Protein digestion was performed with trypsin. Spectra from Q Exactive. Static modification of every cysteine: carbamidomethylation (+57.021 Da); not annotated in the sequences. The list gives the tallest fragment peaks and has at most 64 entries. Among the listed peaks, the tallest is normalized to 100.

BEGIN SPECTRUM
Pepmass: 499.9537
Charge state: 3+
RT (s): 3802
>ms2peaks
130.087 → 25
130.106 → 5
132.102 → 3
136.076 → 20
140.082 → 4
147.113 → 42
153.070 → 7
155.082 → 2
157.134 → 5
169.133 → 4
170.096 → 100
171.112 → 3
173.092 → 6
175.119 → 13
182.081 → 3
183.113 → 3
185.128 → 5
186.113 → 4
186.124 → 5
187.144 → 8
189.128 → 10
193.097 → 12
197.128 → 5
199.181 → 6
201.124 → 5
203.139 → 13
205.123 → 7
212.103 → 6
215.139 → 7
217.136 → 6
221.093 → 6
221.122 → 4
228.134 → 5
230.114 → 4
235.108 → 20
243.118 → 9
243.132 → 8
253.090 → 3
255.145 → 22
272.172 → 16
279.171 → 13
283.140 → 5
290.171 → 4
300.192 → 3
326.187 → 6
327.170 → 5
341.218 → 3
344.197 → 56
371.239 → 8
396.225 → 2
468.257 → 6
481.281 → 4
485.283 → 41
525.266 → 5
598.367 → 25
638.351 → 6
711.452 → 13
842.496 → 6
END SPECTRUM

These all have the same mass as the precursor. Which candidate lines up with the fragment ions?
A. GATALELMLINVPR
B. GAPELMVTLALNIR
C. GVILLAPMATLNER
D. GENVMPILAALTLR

A = GATALELMLINVPR. Matches (b and y ions) = 9 for A, 1 for B, 1 for C and 1 for D.

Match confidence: 99%
Ion assignments: 175.119 y1, 186.124 y3(2+), 212.103 b3-18, 230.114 b3, 255.145 y2-17, 272.172 y2, 283.140 b4-18, 341.218 internal LIN, 371.239 y3, 396.225 b5-18, 468.257 y4-17, 485.283 y4, 525.266 b6-18, 598.367 y5, 638.351 b7-18, 711.452 y6, 842.496 y7